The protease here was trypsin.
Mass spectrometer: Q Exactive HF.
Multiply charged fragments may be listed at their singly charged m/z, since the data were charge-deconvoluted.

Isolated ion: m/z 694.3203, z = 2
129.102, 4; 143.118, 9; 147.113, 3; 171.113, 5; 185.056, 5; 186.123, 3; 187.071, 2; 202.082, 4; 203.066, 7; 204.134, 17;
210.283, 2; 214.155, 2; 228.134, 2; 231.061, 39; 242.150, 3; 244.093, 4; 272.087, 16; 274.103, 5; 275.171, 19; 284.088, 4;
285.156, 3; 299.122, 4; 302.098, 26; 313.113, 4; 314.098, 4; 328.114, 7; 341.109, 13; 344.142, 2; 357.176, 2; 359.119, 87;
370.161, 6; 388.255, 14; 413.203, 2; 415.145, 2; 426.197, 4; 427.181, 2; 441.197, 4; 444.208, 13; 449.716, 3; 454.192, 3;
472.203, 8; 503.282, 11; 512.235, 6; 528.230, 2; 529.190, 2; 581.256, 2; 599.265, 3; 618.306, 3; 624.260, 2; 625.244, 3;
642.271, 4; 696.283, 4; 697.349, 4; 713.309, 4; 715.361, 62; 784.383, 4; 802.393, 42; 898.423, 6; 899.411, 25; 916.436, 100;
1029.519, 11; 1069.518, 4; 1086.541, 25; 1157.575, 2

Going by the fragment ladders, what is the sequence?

Neutral mass 1386.626 Da (precursor m/z 694.3203, 2+).

Reading the y ions from the C-terminus, with water plus a proton (19.018) as the start:
y1 147.113: +128.095 = K
y2 204.134: +57.021 = G
y3 275.171: +71.037 = A
y4 388.255: +113.084 = L/I
y5 503.282: +115.027 = D
y6 618.306: +115.024 = D
y7 715.361: +97.055 = P
y8 802.393: +87.032 = S
y9 916.436: +114.043 = N
y10 1029.519: +113.083 = L/I
y11 1086.541: +57.022 = G
y12 1157.575: +71.034 = A
Gap from the last y ion to MH+: 230.06 = possibly D + D

Starting from a proton (1.007), the b series reads from the N-terminus:
b2 231.061: +230.054 = possibly D + D
b3 302.098: +71.037 = A
b4 359.119: +57.021 = G
b5 472.203: +113.084 = L/I

So far the sequence reads {230.054}AGLNSPDDLAGK, with masses in place of the unread parts. I and L are not distinguished.

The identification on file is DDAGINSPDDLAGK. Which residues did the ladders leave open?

DD weighs 230.054, for the gap of 230.054.
Whole peptide: calculated 1386.626 Da, measured 1386.626.

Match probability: 99%
Assignments: y1-H2O at 129.10; internal GI-CO at 143.12; y1 at 147.11; internal GI at 171.11; y2-H2O at 186.12; internal DA at 187.07; internal NS at 202.08; a2 at 203.07; y2 at 204.13; internal IN at 228.13; b2 at 231.06; internal AGI at 242.15; internal DAG at 244.09; a3 at 274.10; y3 at 275.17; b3-H2O at 284.09; internal GIN at 285.16; b3 at 302.10; internal PDD at 328.11; b4-H2O at 341.11; internal DDL at 344.14; internal DAGI at 357.18; b4 at 359.12; y4 at 388.26; internal SPDD at 415.15; internal PDDL at 441.20; a5 at 444.21; y9-H2O++ at 449.72; b5-H2O at 454.19; b5 at 472.20; y5 at 503.28; internal PDDLA at 512.24; y6 at 618.31; y7-H2O at 697.35; y7 at 715.36; y8-H2O at 784.38; y8 at 802.39; y9-H2O at 898.42; y9-NH3 at 899.41; y9 at 916.44; y10 at 1029.52; y11-NH3 at 1069.52; y11 at 1086.54; y12 at 1157.58